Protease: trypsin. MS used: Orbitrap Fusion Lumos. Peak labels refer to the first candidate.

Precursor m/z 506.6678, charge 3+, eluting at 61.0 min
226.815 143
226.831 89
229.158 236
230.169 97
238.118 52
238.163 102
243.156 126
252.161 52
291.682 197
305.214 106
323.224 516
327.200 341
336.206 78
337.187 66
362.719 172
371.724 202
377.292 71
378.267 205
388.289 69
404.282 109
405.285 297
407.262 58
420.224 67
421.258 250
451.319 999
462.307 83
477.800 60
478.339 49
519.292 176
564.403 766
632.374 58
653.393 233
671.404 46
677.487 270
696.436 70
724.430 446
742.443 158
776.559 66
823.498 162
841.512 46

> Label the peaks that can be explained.
y_1 (451.32) | y_2 (564.40) | b_5-H2O (724.43) | y_3 (677.49) | b_4-H2O (653.39) | a_1 (378.27) | b_6-H2O (823.50) | b_5 (742.44) | intact tag (305.21) | y_4 (776.56) | int. PPAA (337.19) | b_6 (841.51) | b_4 (671.40)

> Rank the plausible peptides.
* (tmtpro)-TPPAAVLLK(tmtpro): 0.99

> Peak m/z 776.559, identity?
Peak m/z 776.559 -> y_4: the last 4 residues (VLLK), charge 1+.